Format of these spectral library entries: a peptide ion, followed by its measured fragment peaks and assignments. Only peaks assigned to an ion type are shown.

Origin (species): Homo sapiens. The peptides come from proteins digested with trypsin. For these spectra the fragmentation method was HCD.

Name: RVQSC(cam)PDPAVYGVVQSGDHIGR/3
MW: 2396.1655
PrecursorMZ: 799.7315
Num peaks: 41
136.076 40 Y immonium
141.102 5 int(PA-CO)
169.097 13 int(PA)
175.119 8 y(1)
213.087 17 int(PD)
221.092 9 int(YG)
228.134 7 int(VQ)
232.141 21 y(2)
268.166 9 int(PAV)
320.161 20 int(VYG)
345.225 8 y(3)
381.177 4 int(PDPA)
384.236 7 b(3)
419.231 6 int(VYGV)
470.719 5 b(8)^2
482.285 42 y(4)
506.237 5 b(9)^2
555.768 4 b(10)^2
597.314 4 y(5)
631.299 26 b(5)
654.331 29 y(6)
665.817 8 b(12)^2
741.364 59 y(7)
843.379 100 b(7)
851.411 10 y(8)-H2O
852.400 18 y(8)-NH3
869.423 68 y(8)
968.492 74 y(9)
983.476 7 a(9)
1011.469 77 b(9)
1067.563 16 y(10)
1082.540 13 a(10)
1107.555 4 y(11)-NH3
1110.538 60 b(10)
1124.582 62 y(11)
1273.601 11 b(11)
1287.645 69 y(12)
1330.623 21 b(12)
1386.713 9 y(13)
1429.694 11 b(13)
1528.749 5 b(14)
Posterior probability: 0.99

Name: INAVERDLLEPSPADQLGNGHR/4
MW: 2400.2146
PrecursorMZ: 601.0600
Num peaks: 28
141.102 20 int(PA-CO)
157.098 26 int(PS-CO)
167.082 5 int(PS-H2O)
169.098 14 int(PA)
175.120 31 y(1)
185.092 32 int(PS)
200.139 5 a(2)
211.108 16 b(2)-NH3
228.135 50 b(2)
284.124 36 int(PAD)
299.172 21 b(3)
369.201 15 y(3)
412.184 21 int(PADQ)
468.211 11 int(PSPAD)
483.243 17 y(4)
540.266 100 y(5)
653.351 28 y(6)
781.401 39 y(7)
798.422 16 b(7)
894.470 11 b(8)-NH3
896.435 33 y(8)
911.499 28 b(8)
967.474 20 y(9)
996.583 5 a(9)
1024.575 14 b(9)
1064.527 50 y(10)
1151.555 16 y(11)
1153.620 30 b(10)
Posterior probability: 0.99

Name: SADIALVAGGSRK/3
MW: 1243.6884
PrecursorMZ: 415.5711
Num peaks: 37
129.103 8 y(1)-H2O
130.087 2 y(1)-NH3
131.082 100 a(2)
143.118 3 int(VA-CO)
147.113 4 y(1)
157.134 13 int(IA-CO)
159.077 46 b(2)
171.113 3 int(VA)
185.129 23 int(IA)
185.165 8 int(LV-CO)
201.124 42 int(DI-CO)
213.160 5 int(LV)
229.119 32 int(DI)
274.104 27 b(3)
284.197 8 int(ALV)
298.212 5 int(IAL)
300.156 57 int(ADI)
358.182 2 int(GGSR)
359.195 4 a(4)
369.178 3 b(4)-H2O
371.193 6 int(ADIA)
387.188 4 b(4)
413.241 16 int(DIAL)
430.230 3 a(5)
440.215 7 b(5)-H2O
458.225 13 b(5)
487.265 3 y(5)-NH3
504.290 56 y(5)
543.316 2 a(6)
553.298 3 b(6)-H2O
558.302 6 y(6)-NH3
571.308 4 b(6)
575.327 99 y(6)
657.372 3 y(7)-NH3
674.395 52 y(7)
787.480 17 y(8)
858.516 17 y(9)
Posterior probability: 0.99

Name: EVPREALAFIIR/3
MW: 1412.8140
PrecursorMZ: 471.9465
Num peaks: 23
102.055 18 a(1)
120.081 100 F immonium
158.092 11 y(1)-NH3
175.119 73 y(1)
199.179 16 int(II-CO)
201.123 89 a(2)
227.174 12 int(II)
229.117 12 b(2)
233.164 13 int(FI-CO)
254.160 9 int(PR)
261.160 8 int(FI)
271.175 23 y(2)-NH3
288.202 33 y(2)
332.197 9 int(LAF)
401.287 47 y(3)
464.260 9 b(4)-H2O
548.355 60 y(4)
619.392 47 y(5)
638.359 9 int(PREALA)
664.340 44 b(6)-H2O
777.426 27 b(7)-H2O
848.465 14 b(8)-H2O
932.548 9 y(8)
Posterior probability: 0.99